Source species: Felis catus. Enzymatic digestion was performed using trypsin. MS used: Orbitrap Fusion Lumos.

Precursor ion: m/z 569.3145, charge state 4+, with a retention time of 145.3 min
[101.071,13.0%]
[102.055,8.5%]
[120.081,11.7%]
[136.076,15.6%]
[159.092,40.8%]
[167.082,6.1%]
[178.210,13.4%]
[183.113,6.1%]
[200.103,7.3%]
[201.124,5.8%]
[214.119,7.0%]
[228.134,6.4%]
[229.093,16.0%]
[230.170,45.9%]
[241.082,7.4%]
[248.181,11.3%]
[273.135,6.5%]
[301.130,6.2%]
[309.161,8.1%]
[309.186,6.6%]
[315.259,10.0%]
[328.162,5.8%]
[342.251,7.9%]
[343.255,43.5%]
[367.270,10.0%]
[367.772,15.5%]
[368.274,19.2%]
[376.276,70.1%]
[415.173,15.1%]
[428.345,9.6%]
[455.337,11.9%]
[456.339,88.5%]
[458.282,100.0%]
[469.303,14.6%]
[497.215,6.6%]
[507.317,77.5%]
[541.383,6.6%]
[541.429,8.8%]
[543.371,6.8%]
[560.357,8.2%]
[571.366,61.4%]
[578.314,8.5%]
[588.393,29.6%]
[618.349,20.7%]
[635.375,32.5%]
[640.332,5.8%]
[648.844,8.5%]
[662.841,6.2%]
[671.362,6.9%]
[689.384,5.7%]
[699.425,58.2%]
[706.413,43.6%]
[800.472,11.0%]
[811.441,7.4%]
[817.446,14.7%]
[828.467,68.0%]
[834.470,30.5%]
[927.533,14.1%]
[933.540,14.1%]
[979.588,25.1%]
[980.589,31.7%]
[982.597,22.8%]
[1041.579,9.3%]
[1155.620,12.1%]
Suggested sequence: (+229.16)-VDLQEINNWVQAQMK(+229.16) - 0.99
Molecular formula: C95[13C]8H166N24[15N]2O29S; Precursor error: +2.0 ppm; Explained intensity: 36%; Bonds covered: 9 of 14; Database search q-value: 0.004
Assignments:
ion	m/z
immonium Q	101.07
immonium E	102.06
immonium W	159.09
cleaved tag	230.17
internal QAQ	328.16
y1	376.28
internal NNW	415.17
y2	507.32
y3-NH3	618.35
y3	635.38
y4-NH3	689.38
y4	706.41
y5-NH3	817.45
y5	834.47
b6	927.53
y6	933.54
b7	1041.58
b8	1155.62